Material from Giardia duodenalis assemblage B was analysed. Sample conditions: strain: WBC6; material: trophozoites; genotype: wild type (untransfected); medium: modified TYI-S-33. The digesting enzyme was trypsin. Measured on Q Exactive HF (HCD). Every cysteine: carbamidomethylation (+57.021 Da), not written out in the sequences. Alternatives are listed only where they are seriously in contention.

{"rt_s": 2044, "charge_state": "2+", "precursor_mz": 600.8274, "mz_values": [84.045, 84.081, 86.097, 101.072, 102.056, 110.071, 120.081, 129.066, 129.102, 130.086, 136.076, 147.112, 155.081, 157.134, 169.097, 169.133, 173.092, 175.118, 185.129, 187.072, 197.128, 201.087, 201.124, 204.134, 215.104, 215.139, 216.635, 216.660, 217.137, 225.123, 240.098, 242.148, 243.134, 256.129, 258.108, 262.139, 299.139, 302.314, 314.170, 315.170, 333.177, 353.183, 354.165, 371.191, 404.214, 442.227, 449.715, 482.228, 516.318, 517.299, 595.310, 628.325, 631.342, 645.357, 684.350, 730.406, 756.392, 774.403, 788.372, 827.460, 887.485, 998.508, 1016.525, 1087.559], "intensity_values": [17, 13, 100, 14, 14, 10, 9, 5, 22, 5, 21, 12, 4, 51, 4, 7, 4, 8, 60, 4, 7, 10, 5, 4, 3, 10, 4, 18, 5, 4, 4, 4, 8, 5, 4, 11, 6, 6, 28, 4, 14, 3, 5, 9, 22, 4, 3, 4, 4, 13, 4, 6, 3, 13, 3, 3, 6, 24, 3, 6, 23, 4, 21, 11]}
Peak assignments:
| m/z | ion |
|---|---|
| 86.097 | immonium L/I |
| 185.129 | b2 |
| 157.134 | a2 |
| 314.170 | b3 |
| 774.403 | y7 |
| 887.485 | y8 |
| 129.102 | y1-H2O |
| 404.214 | y4 |
| 1016.525 | y9 |
| 84.045 | immonium E-H2O |
| 333.177 | y3 |
| 102.056 | immonium E |
| 101.072 | immonium Q |
| 517.299 | y5 |
| 645.357 | y6 |
| 84.081 | immonium K-NH3 |
| 147.112 | y1 |
| 1087.559 | y10 |
| 262.139 | y2 |
| 215.139 | EL-CO internal |
| 201.087 | AE internal |
| 371.191 | LEQ internal |
| 243.134 | EL internal |
| 756.392 | y7-H2O |
| 628.325 | y6-NH3 |
| 130.086 | y1-NH3 |
| 225.123 | EL-H2O internal |
| 258.108 | EQ internal |
| 187.072 | AD internal |
| 240.098 | EQ-H2O internal |
| 173.092 | AE-CO internal |
| 998.508 | y9-H2O |
| 242.148 | QL internal |
| 442.227 | EQLA internal |
| 315.170 | y3-H2O |
| 353.183 | LEQ-H2O internal |
| 684.350 | b6 |
Shortlist:
1. LAELEQLAADK (confident)
Modified residues: none; Monoisotopic mass: 1199.6398 Da; Precursor mass error: +0.4 ppm; Intensity explained: 78%